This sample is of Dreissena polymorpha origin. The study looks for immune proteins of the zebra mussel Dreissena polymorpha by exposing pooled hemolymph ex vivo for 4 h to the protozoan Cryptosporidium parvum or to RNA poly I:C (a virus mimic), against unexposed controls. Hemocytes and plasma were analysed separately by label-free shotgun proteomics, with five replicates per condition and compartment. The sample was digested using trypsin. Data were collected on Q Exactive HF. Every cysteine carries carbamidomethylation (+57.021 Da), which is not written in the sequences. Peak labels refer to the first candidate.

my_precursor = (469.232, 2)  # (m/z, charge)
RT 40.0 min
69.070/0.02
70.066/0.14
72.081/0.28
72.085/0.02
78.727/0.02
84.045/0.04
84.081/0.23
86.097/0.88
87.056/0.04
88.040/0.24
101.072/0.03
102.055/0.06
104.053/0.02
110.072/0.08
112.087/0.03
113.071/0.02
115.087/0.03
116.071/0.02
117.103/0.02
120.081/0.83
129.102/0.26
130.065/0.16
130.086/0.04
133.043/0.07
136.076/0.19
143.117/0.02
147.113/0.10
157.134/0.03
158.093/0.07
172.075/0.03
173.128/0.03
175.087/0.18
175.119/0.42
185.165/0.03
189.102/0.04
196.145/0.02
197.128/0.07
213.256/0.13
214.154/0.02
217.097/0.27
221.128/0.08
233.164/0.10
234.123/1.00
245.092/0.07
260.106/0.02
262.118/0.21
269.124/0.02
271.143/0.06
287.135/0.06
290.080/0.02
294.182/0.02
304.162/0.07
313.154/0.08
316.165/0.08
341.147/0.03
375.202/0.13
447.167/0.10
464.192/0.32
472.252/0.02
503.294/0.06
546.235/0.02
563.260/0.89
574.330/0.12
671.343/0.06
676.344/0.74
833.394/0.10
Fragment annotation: Imm-V at 72.08, Imm-E-H2O at 84.05, Imm-L/I at 86.10, a1 at 87.06, Imm-E at 102.06, Imm-R-NH3 at 112.09, Imm-F at 120.08, Imm-C(cam) at 133.04, y1-NH3 at 158.09, y1 at 175.12, a2 at 234.12, b2-NH3 at 245.09, internal VC at 260.11, b2 at 262.12, y2-NH3 at 287.14, internal CE at 290.08, y2 at 304.16, b3 at 375.20, y3-NH3 at 447.17, y3 at 464.19, y4-NH3 at 546.24, y4 at 563.26, y5 at 676.34
Best hit: NFIVCER
P(correct): 98%
Mods: only the fixed ones
Formula: C40H64N12O12S
Theoretical neutral mass: 936.4487 Da
Bond coverage: 5 of 6
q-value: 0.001
Taxon: Dreissena polymorpha
Observed mass: 936.449 Da
Residues whose order the peaks leave open: N1-F2